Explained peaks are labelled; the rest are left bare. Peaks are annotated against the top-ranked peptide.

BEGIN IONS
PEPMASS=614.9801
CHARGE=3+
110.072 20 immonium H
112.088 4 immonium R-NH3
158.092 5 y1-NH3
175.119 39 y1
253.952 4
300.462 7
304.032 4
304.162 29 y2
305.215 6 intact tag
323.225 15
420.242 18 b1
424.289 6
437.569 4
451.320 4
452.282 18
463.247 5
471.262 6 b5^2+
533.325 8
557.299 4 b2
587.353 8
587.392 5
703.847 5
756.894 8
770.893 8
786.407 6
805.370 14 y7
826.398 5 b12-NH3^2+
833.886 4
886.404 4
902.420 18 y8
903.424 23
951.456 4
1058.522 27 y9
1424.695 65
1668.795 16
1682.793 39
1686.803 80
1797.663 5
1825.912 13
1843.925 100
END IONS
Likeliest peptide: (tmtpro)-DHLDRPPSSTEER
Certainty: 99%
Formula: C70[13C]7H124N22[15N]2O28 | Matched intensity: 30% | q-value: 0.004 | From protein: Nuclear receptor coactivator 5 (NCOA5, A0A9F2WGX1) | Protein positions: 121-133 | Organism: Python bivittatus | Order not shown by the fragments: L3-D4, P7-E11

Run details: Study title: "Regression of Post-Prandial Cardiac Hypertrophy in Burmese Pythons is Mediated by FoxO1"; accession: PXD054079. This sample is of Python bivittatus origin. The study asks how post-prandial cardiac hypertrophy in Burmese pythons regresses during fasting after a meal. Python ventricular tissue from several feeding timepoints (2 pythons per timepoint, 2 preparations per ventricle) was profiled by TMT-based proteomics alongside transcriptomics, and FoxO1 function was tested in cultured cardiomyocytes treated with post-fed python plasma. Conditions of this sample: material: heart ventricle tissue; mixed: pooled feeding timepoints (TMT multiplex). Digestion of the proteins employed trypsin. The measurements were made on Q Exactive HF-X. The software merged each recognised isotope cluster into one peak at charge 1.